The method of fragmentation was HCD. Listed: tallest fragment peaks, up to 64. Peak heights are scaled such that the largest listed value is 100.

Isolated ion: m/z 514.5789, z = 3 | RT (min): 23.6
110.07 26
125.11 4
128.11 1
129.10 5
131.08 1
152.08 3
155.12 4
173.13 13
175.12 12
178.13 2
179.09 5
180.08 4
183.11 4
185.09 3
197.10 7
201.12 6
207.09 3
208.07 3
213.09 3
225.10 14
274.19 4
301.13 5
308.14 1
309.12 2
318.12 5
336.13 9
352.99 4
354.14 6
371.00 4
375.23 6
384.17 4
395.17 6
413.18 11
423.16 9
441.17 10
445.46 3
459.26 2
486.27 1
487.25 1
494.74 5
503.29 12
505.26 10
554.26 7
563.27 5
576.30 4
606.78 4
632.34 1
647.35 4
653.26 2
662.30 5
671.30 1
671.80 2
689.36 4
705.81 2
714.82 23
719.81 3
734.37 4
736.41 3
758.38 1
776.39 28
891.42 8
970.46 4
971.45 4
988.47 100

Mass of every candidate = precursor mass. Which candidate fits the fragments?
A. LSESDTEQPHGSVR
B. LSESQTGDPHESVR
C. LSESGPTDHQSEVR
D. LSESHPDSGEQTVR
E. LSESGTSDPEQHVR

Result: D, LSESHPDSGEQTVR. Series b and y, matched ions: 7 for A, 7 for B, 8 for C, 15 for D and 8 for E.

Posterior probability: 0.99
Matched peaks: 110.07 -> Imm-H; 173.13 -> a2; 175.12 -> y1; 183.11 -> b2-H2O; 185.09 -> internal PD-CO; 197.10 -> internal SH-CO; 201.12 -> b2; 207.09 -> internal SH-H2O; 213.09 -> internal PD; 225.10 -> internal SH; 274.19 -> y2; 336.13 -> internal ESH-H2O; 354.14 -> internal ESH; 375.23 -> y3; 441.17 -> internal SESH; 486.27 -> y4-NH3; 494.74 -> y9(2+); 503.29 -> y4; 563.27 -> y10(2+); 606.78 -> y11(2+); 632.34 -> y5; 662.30 -> y12-H2O(2+); 671.30 -> y12(2+); 671.80 -> y12(2+) iso1; 689.36 -> y6; 705.81 -> y13-H2O(2+); 714.82 -> y13(2+); 758.38 -> y7-H2O; 776.39 -> y7; 891.42 -> y8; 970.46 -> y9-H2O; 971.45 -> y9-NH3; 988.47 -> y9